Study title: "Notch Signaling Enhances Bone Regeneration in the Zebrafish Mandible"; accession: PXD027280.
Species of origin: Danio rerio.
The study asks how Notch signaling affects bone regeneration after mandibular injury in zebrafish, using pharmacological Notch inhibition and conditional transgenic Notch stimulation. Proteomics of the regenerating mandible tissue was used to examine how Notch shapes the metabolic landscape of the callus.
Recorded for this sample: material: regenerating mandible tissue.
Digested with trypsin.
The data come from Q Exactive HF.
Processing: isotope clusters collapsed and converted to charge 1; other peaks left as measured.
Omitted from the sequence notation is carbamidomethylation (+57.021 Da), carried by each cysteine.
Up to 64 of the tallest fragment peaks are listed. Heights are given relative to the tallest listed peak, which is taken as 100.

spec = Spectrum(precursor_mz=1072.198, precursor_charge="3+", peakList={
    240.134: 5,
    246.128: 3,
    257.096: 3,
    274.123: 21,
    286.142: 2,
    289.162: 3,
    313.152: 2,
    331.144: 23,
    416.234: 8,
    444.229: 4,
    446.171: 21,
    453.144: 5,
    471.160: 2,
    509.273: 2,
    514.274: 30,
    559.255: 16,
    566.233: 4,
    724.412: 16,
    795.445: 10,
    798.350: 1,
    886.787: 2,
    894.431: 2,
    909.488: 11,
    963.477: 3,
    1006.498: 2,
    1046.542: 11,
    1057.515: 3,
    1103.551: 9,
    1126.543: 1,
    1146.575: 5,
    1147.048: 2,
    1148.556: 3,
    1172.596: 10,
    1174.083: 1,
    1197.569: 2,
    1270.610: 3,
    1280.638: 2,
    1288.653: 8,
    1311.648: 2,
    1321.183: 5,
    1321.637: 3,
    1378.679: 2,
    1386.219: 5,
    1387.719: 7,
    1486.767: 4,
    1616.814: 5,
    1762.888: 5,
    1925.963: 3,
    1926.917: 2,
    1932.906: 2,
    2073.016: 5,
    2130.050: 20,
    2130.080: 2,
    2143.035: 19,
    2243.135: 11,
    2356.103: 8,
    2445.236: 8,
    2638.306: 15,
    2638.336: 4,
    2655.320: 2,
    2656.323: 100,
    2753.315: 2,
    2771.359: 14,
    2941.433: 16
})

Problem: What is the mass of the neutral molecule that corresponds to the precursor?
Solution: 3213.572 Da, from (m/z − 1.00728) × 3.

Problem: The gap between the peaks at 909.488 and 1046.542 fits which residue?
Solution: Gap of 137.054 observed, consistent with residue mass 137.059 for histidine (H).

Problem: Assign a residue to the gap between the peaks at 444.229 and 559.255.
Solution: The residue matching the gap of 115.026 is aspartate (D), residue mass 115.027.

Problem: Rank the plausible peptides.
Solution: ICGLDPNTTLGFYFEVVNQHNAPIPQGGR
Confidence in the match: 99%

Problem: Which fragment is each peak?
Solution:
2656.323 → y24
514.274 → y5
331.144 → b3
446.171 → int. CGLD
274.123 → b2
2130.050 → y19
724.412 → y7
559.255 → b5
2941.433 → y27
2638.306 → y24-H2O
2771.359 → y25
1046.542 → y10
909.488 → y9
2243.135 → y20
1172.596 → y21 2+
795.445 → y8
416.234 → a4
1288.653 → y12
2445.236 → y22
1387.719 → y13
2073.016 → y18
1762.888 → y16
444.229 → b4
1486.767 → y14
246.128 → a2
1925.963 → y17
289.162 → y3
963.477 → y17 2+
2753.315 → y25-H2O
313.152 → int. PNT
1926.917 → b17
286.142 → int. GLD

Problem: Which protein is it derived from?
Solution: Protein transport protein Sec23A (sec23a, Q7SZE5), residues 448 to 476.

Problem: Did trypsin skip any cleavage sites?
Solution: No missed sites.

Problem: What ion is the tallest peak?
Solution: The peak at m/z 2656.323 belongs to y24, i.e. the last 24 residues (PNTTLGFYFEVVNQHNAPIPQGGR), charge 1+.

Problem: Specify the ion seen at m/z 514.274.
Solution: Peak at m/z 514.274, assigned y5: the last 5 residues (PQGGR), charge 1+.